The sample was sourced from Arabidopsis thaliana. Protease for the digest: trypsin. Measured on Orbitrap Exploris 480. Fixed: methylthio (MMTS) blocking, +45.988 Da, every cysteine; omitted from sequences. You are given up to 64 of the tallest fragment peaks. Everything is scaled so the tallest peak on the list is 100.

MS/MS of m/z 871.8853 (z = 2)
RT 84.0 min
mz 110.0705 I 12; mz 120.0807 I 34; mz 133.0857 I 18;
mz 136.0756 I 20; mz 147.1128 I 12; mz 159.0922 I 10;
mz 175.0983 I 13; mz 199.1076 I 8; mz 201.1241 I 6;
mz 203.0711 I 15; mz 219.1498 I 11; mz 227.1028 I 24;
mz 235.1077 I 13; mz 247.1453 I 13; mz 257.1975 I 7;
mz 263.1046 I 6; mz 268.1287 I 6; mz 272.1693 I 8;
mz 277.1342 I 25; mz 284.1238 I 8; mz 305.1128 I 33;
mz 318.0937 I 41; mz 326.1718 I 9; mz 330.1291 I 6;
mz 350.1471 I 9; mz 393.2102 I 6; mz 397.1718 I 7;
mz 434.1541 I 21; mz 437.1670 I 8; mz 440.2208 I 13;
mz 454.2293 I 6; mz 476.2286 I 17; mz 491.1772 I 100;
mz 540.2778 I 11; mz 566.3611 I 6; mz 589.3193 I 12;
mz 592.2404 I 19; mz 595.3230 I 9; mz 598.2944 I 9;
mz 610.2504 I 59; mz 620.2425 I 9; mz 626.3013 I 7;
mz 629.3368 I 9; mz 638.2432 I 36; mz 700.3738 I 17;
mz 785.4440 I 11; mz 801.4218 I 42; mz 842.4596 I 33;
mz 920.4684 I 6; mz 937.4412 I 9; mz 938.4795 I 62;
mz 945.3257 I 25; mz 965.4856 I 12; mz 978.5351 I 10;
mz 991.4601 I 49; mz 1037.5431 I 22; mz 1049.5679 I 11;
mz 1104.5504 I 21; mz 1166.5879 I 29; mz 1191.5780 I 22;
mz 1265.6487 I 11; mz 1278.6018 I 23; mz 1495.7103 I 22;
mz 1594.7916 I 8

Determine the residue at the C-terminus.
Lysine, K.

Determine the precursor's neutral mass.
Using (m/z − 1.00728) × 2, the mass is 1741.756 Da.

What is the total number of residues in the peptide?
It contains 16 residues.

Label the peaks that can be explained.
immonium F 120.08; y1 147.11; b3 318.09; internal-DDV 330.13; internal-DFSS 437.17; y4 476.23; y5 589.32; y7 785.44; y8 842.46; y9 991.46; y10 1104.55; y11 1191.58; y12 1278.60

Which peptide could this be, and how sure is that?
- SDDFSSLCGPVIDDVK (99%)

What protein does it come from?
Protein DUF642 L-GALACTONO-1,4-LACTONE-RESPONSIVE GENE 2 (DGR2, Q94F20), residues 347 to 362 (not unique: other genes encoding it, 3).

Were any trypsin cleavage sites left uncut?
The peptide contains none.